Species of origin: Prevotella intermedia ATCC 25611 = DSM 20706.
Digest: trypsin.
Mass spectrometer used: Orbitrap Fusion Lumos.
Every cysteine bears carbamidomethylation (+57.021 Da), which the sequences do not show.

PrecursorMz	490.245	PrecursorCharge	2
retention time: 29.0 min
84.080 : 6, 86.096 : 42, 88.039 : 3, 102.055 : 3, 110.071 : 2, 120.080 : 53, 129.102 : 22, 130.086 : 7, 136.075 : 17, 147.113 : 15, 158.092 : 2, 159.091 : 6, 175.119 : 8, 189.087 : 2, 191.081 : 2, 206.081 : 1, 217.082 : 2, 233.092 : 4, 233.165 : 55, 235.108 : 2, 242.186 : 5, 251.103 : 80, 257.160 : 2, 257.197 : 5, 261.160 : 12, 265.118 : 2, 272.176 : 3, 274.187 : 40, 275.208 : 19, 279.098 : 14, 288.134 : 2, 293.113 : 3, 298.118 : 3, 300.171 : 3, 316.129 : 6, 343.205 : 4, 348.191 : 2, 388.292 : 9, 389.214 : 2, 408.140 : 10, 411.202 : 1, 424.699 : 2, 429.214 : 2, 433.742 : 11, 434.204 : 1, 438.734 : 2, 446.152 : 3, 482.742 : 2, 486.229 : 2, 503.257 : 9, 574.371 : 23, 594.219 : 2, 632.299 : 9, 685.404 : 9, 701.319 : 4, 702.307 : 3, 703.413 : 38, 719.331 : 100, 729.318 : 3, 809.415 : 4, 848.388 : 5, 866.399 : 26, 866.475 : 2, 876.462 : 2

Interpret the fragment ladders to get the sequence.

The precursor appears at m/z 490.245 with charge 2+; its neutral mass is 978.475 Da.

Reading from the C-terminal end, the y series starts at water plus a proton (19.018):
y1 175.119: +156.101 = R
y2 274.187: +99.068 = V
y3 389.214: +115.027 = D
y4 503.257: +114.043 = N
y5 632.299: +129.042 = E
y6 719.331: +87.032 = S
y7 866.399: +147.068 = F
MH+ - last y ion: 113.08 = L/I

b ladder, read from the N-terminal end, beginning with a proton (1.007):
b2 261.160: +260.153 = possibly F + L/I
b3 348.191: +87.031 = S

The matched peptide is LFSENDVR, calculated mass 978.477 Da. The steps do not tell L from I, so the letters chosen there are not shown by the ladders.

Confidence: 0.99
Peak identities: 86.096 [L/I immonium], 88.039 [D immonium], 102.055 [E immonium], 120.080 [F immonium], 158.092 [y1-NH3], 175.119 [y1], 189.087 [int(SE-CO)], 217.082 [int(SE)], 233.165 [a2], 235.108 [int(FS)], 257.160 [y2-NH3], 261.160 [b2], 274.187 [y2], 348.191 [b3], 389.214 [y3], 424.699 [y7-H2O(2+)], 446.152 [int(SEND)], 486.229 [y4-NH3], 503.257 [y4], 632.299 [y5], 701.319 [y6-H2O], 702.307 [y6-NH3], 719.331 [y6], 848.388 [y7-H2O], 866.399 [y7]